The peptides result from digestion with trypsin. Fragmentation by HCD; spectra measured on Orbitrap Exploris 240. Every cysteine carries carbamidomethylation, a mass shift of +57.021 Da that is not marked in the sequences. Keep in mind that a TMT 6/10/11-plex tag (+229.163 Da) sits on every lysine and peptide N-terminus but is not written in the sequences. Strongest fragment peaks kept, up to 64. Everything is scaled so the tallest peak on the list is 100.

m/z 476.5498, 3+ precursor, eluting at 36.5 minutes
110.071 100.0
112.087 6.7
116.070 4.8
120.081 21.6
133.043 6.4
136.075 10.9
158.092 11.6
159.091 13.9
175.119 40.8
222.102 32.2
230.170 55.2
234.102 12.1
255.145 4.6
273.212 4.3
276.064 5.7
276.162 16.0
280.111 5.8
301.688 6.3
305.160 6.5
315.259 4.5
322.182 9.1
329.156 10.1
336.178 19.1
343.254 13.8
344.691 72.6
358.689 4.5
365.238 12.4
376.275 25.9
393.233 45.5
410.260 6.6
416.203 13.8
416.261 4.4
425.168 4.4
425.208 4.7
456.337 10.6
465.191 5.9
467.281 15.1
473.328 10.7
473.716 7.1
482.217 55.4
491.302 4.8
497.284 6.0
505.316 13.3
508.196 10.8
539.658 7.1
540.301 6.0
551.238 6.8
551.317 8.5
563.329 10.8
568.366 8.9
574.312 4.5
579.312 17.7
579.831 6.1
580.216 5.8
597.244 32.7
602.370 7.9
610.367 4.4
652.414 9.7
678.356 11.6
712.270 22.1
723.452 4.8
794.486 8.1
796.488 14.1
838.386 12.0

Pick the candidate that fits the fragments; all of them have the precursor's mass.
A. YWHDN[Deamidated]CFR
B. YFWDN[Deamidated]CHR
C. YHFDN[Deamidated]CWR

A
Matched b and y ions by option: 10 for A, 3 for B and 2 for C.

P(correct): 99%
Explained peaks:
y1	175.119
y3	482.217
y4	597.244
y5	712.270
y6^2	425.168
b1	393.233
b2	579.312
b3^2	358.689
b4^2	416.203
b5^2	473.716
y1-NH3	158.092
y2-NH3	305.160
y3-NH3	465.191
y4-NH3	580.216
a1	365.238
a2	551.317
int. N[Deamidated]C	276.064
imm. H	110.071
imm. R-NH3	112.087
imm. F	120.081
imm. C(cam)	133.043
imm. Y	136.075
imm. W	159.091
intact tag	230.170